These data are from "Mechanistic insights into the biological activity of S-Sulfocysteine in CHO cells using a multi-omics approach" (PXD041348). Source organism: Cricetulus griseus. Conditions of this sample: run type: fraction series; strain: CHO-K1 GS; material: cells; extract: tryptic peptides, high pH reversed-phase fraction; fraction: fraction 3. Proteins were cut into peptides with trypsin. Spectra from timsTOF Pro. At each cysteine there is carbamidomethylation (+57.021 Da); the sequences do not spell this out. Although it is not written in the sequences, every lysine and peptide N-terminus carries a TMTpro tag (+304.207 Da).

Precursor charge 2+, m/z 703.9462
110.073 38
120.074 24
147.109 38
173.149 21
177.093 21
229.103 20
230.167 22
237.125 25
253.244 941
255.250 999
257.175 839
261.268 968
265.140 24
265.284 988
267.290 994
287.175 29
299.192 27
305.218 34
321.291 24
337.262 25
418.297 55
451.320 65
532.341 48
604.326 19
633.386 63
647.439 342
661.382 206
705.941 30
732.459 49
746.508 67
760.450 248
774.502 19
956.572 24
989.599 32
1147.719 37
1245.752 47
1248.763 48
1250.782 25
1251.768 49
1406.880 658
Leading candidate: LNEVPVK [uncertain]
Precursor neutral mass: 1405.878 Da
Labelled peaks: b(1) at 418.297, y(1) at 451.320, b(2) at 532.341, a(3) at 633.386, y(3) at 647.439, b(3) at 661.382, a(4) at 732.459, y(4) at 746.508, b(4) at 760.450, b(6) at 956.572, y(6) at 989.599, precursor at 1406.880